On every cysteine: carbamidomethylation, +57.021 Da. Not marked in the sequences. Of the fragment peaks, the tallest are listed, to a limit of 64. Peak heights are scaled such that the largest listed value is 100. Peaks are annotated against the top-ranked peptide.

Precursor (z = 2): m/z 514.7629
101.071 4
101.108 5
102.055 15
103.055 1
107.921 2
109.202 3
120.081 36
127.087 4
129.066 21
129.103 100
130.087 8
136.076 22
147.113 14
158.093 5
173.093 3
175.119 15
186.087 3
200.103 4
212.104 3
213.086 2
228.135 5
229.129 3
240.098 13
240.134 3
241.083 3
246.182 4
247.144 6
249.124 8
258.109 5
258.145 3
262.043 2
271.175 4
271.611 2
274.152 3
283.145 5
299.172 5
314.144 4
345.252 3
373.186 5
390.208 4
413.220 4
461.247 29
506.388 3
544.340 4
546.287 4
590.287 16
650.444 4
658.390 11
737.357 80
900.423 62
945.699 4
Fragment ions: 175.119 [y(1)], 390.208 [y(4)], 461.247 [y(5)], 590.287 [y(6)], 737.357 [y(7)], 900.423 [y(8)], 158.093 [y(1)-NH3], 229.129 [y(2)-NH3], 373.186 [y(4)-NH3], 274.152 [b(2)-H2O], 101.108 [a(1)], 101.071 [int AG-CO], 129.066 [int AG], 240.098 [int EAG-H2O], 258.109 [int EAG], 102.055 [imm(E)], 120.081 [imm(F)], 136.076 [imm(Y)]
First choice: KYFEAGSAR
Confidence in the match: almost certain, 99%
Runners-up: none found
Molecular formula: C46H69N13O14 | Bond coverage: 6 of 8 | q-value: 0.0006 | Stretches of unproven order: G6-A8

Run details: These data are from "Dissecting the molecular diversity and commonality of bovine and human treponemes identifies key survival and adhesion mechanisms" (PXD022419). Experimental condition: organism: Treponema pedis; material: cell pellet. Proteins were proteolysed with trypsin. MS instrument: Q Exactive.